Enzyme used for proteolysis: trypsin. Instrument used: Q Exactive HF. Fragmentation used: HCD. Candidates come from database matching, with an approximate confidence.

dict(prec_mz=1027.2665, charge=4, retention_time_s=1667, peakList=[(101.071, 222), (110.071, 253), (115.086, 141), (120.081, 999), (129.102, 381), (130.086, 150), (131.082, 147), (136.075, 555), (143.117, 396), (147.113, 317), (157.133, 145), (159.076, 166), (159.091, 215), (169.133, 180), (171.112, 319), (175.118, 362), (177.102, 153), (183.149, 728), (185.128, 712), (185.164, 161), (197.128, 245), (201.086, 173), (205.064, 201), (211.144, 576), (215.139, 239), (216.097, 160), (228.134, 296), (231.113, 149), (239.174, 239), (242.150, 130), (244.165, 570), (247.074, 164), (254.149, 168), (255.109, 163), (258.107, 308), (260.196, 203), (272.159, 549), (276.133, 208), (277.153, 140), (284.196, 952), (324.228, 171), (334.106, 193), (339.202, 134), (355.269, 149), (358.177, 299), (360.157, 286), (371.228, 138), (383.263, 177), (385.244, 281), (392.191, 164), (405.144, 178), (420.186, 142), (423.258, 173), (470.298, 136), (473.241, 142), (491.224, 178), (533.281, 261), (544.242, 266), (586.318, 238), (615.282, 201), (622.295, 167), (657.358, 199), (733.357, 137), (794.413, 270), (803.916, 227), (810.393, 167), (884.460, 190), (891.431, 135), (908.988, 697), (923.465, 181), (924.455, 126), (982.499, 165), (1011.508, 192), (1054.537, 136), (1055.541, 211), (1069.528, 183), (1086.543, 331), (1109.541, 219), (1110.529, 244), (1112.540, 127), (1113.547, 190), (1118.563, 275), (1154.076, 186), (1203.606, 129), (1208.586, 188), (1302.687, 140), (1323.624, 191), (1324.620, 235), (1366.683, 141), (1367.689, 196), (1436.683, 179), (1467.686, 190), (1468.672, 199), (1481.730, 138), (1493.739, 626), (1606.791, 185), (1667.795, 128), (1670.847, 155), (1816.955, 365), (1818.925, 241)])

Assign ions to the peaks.
147.113 = y1 +K, 260.196 = y2 +L, 423.258 = y3 +Y, 586.318 = y4 +Y, 657.358 = y5 +A, 794.413 = y6 +H, 923.465 = y7 +E, 1109.541 = y8 +W, 1208.586 = y9 +V, 1323.624 = y10 +D, 1493.739 = y12 +GL, 803.916 = y13^2+ +I, 1816.955 = y15 +PI, 908.988 = y15^2+, 1054.537 = y18^2+ +SGF, 1118.563 = y20^2+ +GA, 1154.076 = y21^2+ +A, 1203.606 = y22^2+ +V, 185.128 = b2 +LA, 284.196 = b3 +V, 383.263 = b4 +V, 470.298 = b5 +S, 1086.543 = b11, 129.102 = y1-18, 130.086 = y1-17, 982.499 = b10-17, 1069.528 = b11-17, 157.133 = a2, 355.269 = a4, 216.097 = int(GAS), 228.134 = int(VAG), 242.150 = int(AVA), 258.107 = int(GEA), 324.228 = int(PII), 334.106 = int(M[+15.9949]GE), 358.177 = int(PLM[+15.9949]), 405.144 = int(M[+15.9949]GEA), 544.242 = int(PLM[+15.9949]GE), 615.282 = int(PLM[+15.9949]GEA), 101.071 = Imm-Q, 110.071 = Imm-H, 120.081 = Imm-F, 136.075 = Imm-Y, 159.091 = Imm-W, 1324.620 = y10 13C

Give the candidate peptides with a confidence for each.
LAVVSTANQDSPLM[+15.9949]GEAVAGASGFPIIGLDVWEHAYYLK (99%)

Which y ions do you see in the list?
y1, y2, y3, y4, y5, y6, y7, y8, y9, y10, y12, y13, y15, y18, y20, y21 and y22.

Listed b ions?
b2, b3, b4, b5 and b11.

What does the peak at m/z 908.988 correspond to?
The m/z 908.988 peak is y15^2+, meaning the last 15 residues (PIIGLDVWEHAYYLK), charge 2+.